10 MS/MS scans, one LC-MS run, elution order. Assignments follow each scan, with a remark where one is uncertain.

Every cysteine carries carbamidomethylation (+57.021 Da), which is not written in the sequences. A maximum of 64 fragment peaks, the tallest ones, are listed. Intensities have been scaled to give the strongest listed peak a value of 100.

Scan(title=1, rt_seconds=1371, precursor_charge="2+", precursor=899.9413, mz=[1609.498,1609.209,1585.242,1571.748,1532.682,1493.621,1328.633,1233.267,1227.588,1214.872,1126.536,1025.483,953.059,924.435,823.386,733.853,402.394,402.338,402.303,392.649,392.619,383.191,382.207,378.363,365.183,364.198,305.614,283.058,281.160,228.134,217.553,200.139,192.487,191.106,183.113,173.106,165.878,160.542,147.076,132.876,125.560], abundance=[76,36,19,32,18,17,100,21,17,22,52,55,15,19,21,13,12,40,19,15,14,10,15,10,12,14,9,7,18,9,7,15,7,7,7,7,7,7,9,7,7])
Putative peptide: QVATATTTTTATTGGSSSR (0.90)
Theoretical neutral mass: 1797.8704 Da; Order not shown by the fragments: Q1-V2, A3-A5, A11-R19
Fragment assignments:
1328.633 → y14
1025.483 → y11
1126.536 → y12
1571.748 → y17
823.386 → y9
924.435 → y10
281.160 → b3-H2O
1227.588 → y13
382.207 → b4-H2O
200.139 → a2
383.191 → b4-NH3
228.134 → b2

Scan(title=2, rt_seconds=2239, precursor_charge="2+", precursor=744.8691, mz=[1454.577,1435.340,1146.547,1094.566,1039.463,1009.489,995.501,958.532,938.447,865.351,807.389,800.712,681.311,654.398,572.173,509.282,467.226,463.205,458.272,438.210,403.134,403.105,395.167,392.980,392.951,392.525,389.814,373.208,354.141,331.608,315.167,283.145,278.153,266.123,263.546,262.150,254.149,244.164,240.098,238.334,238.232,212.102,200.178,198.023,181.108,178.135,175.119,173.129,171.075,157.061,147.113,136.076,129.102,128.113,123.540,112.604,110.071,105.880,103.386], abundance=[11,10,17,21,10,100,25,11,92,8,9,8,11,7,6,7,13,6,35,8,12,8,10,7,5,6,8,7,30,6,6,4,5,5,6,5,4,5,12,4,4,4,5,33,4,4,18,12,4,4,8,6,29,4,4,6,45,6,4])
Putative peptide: ITGAHAGSIFACQR (0.90)
Theoretical neutral mass: 1487.7303 Da; Order not shown by the fragments: I1-A4, G7-I9, F10-A11, C12-Q13
Fragment assignments:
1009.489 → y9
938.447 → y8
110.071 → imm. H
175.119 → y1
1146.547 → y10
681.311 → y5
463.205 → y3
244.164 → a3
266.123 → internal-GAH
254.149 → b3-H2O

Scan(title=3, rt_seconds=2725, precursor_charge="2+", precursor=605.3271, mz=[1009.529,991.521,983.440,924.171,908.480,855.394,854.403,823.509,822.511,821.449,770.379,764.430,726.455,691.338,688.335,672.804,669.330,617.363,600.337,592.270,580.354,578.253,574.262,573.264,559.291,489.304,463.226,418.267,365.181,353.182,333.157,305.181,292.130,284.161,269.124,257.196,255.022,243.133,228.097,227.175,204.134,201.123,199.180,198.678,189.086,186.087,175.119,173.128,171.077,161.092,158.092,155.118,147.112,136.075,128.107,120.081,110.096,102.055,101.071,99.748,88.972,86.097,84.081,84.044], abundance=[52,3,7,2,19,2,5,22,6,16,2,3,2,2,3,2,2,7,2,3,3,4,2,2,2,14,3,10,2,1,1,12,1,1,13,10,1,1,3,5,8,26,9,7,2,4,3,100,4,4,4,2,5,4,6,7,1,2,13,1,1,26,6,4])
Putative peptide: TVTSGFQALTGK (0.99)
Theoretical neutral mass: 1208.6401 Da; Order not shown by the fragments: T1-V2
Fragment assignments:
173.128 → a2
1009.529 → y10
201.123 → b2
86.097 → imm. L/I
908.480 → y9
821.449 → y8
489.304 → y5
101.071 → imm. Q
305.181 → y3
418.267 → y4
204.134 → y2
120.081 → imm. F
617.363 → y6
84.081 → imm. K-NH3
147.112 → y1
161.092 → internal-TS-CO
84.044 → imm. Q-NH3
171.077 → internal-TS-H2O
764.430 → y7
991.521 → y10-H2O
189.086 → internal-TS
600.337 → y6-NH3
292.130 → internal-SGF
284.161 → b3-H2O
333.157 → internal-GFQ

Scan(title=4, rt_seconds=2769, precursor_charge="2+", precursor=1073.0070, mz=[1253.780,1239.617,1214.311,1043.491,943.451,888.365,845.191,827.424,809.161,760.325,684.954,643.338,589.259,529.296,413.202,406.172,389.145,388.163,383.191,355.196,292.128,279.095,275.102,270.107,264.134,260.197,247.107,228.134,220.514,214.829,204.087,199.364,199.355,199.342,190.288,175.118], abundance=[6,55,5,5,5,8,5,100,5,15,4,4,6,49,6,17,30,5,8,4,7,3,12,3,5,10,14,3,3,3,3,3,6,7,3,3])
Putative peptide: QYNLSGNEPVTDPSNPGDIK (0.90)
Theoretical neutral mass: 2144.0022 Da; Order not shown by the fragments: Q1-Y2, L4-E8, P9-V10, T11-D12, P13-S14, P16-D18, I19-K20
Fragment assignments:
827.424 → y8
1239.617 → y12
529.296 → y5
389.145 → b3-NH3
406.172 → b3
760.325 → b7-NH3
275.102 → b2-NH3
260.197 → y2
383.191 → internal-PGDI
292.128 → b2
413.202 → internal-PVTD
589.259 → b5-NH3
388.163 → b3-H2O
264.134 → a2
1043.491 → y10
643.338 → y6
270.107 → internal-PGD
228.134 → internal-NL

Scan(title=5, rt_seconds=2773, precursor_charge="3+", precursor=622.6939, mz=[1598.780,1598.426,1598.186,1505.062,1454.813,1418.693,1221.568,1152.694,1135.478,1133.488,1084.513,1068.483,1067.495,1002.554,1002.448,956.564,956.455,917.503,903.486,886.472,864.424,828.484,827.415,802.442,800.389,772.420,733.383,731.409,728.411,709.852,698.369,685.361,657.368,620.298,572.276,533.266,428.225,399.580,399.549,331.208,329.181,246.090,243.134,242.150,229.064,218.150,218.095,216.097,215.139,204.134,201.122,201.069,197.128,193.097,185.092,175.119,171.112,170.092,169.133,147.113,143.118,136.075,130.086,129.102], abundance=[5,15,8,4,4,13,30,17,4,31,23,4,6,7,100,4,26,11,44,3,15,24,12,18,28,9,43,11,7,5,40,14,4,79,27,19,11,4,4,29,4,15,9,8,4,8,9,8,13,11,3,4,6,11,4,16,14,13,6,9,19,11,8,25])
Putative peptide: AVLQSAGSPVKPATVLEAK (0.90)
Theoretical neutral mass: 1865.0622 Da; Order not shown by the fragments: A1-V2, L3-Q4, S5-S8, P9-V10, P12-E17
Fragment assignments:
129.102 → y1-H2O
828.484 → y8
143.118 → a2
1152.694 → y11
171.112 → b2
147.113 → y1
130.086 → y1-NH3
218.150 → y2
329.181 → y3-H2O
1454.813 → y15
956.564 → y9
201.122 → y2-NH3

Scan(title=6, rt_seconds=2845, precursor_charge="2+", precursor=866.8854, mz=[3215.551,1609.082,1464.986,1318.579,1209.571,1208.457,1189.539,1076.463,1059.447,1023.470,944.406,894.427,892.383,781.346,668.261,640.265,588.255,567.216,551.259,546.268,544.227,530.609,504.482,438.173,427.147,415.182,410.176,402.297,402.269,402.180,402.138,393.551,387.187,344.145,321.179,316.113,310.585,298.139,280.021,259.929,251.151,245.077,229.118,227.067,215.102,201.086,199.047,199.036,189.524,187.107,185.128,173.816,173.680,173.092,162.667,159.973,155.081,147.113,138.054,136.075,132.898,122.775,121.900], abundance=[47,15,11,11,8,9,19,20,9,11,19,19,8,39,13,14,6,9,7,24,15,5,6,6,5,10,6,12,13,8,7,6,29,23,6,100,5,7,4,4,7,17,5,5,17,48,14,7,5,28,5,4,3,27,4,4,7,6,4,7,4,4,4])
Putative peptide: AEDVELTEDNAHLYN (0.90)
Theoretical neutral mass: 1731.7588 Da; Order not shown by the fragments: A1-E2, T7-A11, H12-N15
Fragment assignments:
316.113 → b3
201.086 → b2
387.187 → a4
173.092 → a2
546.268 → y4
344.145 → internal-EDV
1076.463 → y9
1189.539 → y10
544.227 → b5
1318.579 → y11
415.182 → b4
1059.447 → y9-NH3
136.075 → imm. Y
438.173 → internal-DNAH

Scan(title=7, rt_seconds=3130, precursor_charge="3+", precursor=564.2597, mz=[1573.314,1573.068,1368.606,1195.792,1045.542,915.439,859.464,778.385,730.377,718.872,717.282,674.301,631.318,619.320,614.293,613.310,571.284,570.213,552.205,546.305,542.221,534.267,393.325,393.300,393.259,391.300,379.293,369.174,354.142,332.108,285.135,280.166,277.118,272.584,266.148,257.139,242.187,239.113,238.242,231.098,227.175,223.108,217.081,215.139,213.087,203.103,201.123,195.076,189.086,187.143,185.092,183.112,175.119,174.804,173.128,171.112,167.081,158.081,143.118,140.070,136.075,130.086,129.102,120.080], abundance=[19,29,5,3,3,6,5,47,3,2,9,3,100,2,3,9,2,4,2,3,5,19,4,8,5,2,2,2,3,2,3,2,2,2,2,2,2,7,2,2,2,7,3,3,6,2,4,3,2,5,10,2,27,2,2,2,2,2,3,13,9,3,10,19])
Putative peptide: ETLSEDTHFPPFDR (0.99)
Theoretical neutral mass: 1689.7635 Da; Order not shown by the fragments: E1-T2, S4-T7, P11-D13
Fragment assignments:
631.318 → y5
778.385 → y6
175.119 → y1
534.267 → y4
120.080 → imm. F
613.310 → y5-H2O
239.113 → internal-TH
213.087 → b2-H2O
915.439 → y7
187.143 → internal-TL-CO
201.123 → internal-LS
674.301 → y11++
614.293 → y5-NH3
285.135 → internal-HF
354.142 → internal-DTH
215.139 → internal-TL
217.081 → internal-SE
173.128 → internal-LS-CO
183.112 → internal-LS-H2O
257.139 → internal-HF-CO
332.108 → internal-SED
231.098 → b2
203.103 → a2
189.086 → internal-SE-CO

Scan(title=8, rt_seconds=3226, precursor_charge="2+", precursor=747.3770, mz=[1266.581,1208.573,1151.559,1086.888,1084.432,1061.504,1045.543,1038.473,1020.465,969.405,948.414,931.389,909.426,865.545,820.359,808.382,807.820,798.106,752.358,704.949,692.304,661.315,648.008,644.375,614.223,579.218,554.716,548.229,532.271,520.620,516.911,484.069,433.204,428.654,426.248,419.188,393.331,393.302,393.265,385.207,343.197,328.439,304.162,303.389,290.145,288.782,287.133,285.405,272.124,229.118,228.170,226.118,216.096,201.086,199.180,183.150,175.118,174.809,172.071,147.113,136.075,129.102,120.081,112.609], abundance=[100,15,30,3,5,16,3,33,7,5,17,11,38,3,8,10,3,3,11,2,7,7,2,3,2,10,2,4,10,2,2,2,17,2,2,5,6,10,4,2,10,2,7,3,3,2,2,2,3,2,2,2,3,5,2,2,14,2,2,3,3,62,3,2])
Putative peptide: VKDLETFLDEER (0.98)
Theoretical neutral mass: 1492.7409 Da; Order not shown by the fragments: V1-K2
Fragment assignments:
1266.581 → y10
909.426 → y7
1038.473 → y8
1151.559 → y9
433.204 → y3
175.118 → y1
808.382 → y6
343.197 → b3
661.315 → y5
1020.465 → y8-H2O
304.162 → y2
548.229 → y4
120.081 → imm. F
287.133 → y2-NH3
229.118 → internal-DL
228.170 → b2
Probably co-isolated: ASQFLQQLECDR (2+, m/z 747.85): y2 290.145, y4 579.218, y5 692.304, y6 820.359, y7 948.414, y8 1061.504, y9 1208.573

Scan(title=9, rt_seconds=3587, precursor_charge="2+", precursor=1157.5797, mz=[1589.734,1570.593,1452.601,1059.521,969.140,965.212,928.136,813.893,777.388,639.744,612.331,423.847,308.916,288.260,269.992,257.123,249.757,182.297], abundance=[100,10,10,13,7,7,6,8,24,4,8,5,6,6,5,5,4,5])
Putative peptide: ILEQQLPQSSMGGPAPGSVFDR (0.60)
Fragment assignments:
1589.734 → y16
777.388 → y7
1059.521 → y11
612.331 → b5
257.123 → internal-QQ

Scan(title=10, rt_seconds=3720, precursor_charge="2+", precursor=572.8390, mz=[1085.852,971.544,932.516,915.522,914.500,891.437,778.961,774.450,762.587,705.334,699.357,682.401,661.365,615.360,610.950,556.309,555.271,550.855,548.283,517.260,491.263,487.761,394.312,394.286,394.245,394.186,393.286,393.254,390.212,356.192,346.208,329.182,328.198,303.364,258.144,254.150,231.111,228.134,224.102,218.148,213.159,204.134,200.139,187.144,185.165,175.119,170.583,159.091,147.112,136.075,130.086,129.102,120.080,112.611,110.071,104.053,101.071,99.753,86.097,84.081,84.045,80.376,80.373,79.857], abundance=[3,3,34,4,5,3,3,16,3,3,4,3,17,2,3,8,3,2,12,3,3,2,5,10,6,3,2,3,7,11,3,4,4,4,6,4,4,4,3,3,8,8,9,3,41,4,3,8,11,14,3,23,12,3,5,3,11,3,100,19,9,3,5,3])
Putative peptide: VIGTLLGTWGK (0.99)
Theoretical neutral mass: 1143.6652 Da; Order not shown by the fragments: V1-I2, G3-T4
Fragment assignments:
86.097 → imm. L/I
185.165 → a2
932.516 → y9
129.102 → y1-H2O
84.081 → imm. K-NH3
661.365 → y6
774.450 → y7
548.283 → y5
147.112 → y1
213.159 → b2
159.091 → imm. W
204.134 → y2
390.212 → y3
914.500 → y9-H2O
491.263 → y4
130.086 → y1-NH3

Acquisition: The sample was prepared from Schistosoma mansoni. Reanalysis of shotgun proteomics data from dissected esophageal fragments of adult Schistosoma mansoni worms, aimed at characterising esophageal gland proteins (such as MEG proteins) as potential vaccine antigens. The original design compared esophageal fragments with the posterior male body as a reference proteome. Conditions of this sample: material: esophageal fragment of adult worm; time: adult, 45 days after mouse infection. The digesting enzyme was trypsin. Instrument for these spectra: Q Exactive HF.